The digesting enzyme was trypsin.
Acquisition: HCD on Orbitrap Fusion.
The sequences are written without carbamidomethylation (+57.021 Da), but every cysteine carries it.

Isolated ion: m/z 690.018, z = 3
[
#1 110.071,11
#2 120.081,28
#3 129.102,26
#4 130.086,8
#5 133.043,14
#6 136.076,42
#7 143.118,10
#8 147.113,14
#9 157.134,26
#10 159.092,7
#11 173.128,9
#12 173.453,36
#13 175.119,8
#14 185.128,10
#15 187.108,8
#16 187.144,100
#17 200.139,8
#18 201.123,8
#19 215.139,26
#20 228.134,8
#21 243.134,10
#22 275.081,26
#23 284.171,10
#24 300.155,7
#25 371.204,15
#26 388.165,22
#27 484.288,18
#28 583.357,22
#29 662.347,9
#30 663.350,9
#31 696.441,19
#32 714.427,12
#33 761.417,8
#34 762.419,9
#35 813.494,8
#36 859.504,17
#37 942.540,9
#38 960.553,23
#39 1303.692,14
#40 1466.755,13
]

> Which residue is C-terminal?
The residue is lysine (K).

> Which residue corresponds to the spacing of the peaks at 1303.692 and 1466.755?
For a gap of 163.063, the match is tyrosine (Y), with residue mass 163.063.

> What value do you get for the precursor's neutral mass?
2067.032 Da, where the mass equals 3 times (m/z − 1.00728).

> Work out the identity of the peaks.
a2 187.144, Y immonium 136.076, internal-CN 275.081, y1-H2O 129.102, b2 215.139, y8 960.553, internal-ICN 388.165, y5 583.357, y6 696.441, y4 484.288, y7 859.504, y3 371.204, C(cam) immonium 133.043, y11 1303.692, y1 147.113, y12 1466.755, H immonium 110.071, y2 284.171, internal-LS-CO 173.128, y8-H2O 942.540, internal-NL-CO 200.139, y1-NH3 130.086, internal-NL 228.134, internal-LS 201.123

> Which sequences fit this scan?
* TICNLYDDLTYLVLSHK (confident, 99%)

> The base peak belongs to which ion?
Ion a2 is the peak at m/z 187.144: the first 2 residues (TI), charge 1+, minus CO.

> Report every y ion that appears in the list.
y1, y2, y3, y4, y5, y6, y7, y8, y11 and y12.

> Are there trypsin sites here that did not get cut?
Zero.

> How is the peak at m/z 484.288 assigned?
The annotation at m/z 484.288 is y4, which stands for the last 4 residues (LSHK), charge 1+.